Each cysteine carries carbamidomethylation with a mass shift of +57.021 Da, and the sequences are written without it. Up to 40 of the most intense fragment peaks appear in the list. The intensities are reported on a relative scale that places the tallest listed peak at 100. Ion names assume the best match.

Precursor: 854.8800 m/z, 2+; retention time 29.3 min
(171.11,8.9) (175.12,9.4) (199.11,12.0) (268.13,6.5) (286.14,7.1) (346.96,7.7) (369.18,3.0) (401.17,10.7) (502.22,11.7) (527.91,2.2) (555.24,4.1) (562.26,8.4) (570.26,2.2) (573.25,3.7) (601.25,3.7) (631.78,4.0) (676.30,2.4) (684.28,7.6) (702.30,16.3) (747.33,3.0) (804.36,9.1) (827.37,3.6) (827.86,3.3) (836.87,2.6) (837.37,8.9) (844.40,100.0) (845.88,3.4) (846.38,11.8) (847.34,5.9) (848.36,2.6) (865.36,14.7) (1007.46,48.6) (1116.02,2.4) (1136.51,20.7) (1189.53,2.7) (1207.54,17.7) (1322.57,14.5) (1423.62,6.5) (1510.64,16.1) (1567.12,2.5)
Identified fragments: 175.12: y1, 562.26: y6, 676.30: y7, 844.40: y9, 1007.46: y10, 1136.51: y11, 1207.54: y12, 1322.57: y13, 1423.62: y14, 1510.64: y15, 804.36: y16²⁺, 199.11: b2, 286.14: b3, 502.22: b5, 573.25: b6, 702.30: b7, 865.36: b8, 827.37: y9-NH3, 1189.53: y12-H2O, 268.13: b3-H2O, 369.18: b4-H2O, 555.24: b6-H2O, 684.28: b7-H2O, 171.11: a2, 837.37: a8, 845.88: precursor-H2O²⁺, 401.17: internal PSTD, 601.25: internal PSTDAE
Interpretation: TPSTDAEYPANGSGADR (confidence 99%)
PTMs: none
Molecular formula: C69H105N21O30
Intensity explained: 88%
Bonds covered: 11 of 16
Source protein: Cytoplasmic protein NCK2 (NCK2, O43639)
Taxon: Homo sapiens
Precursor neutral mass: 1707.745 Da
Stretches of unproven order: P9-A10, G12-D16

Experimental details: Sample: Homo sapiens. Method used for fragmentation: HCD.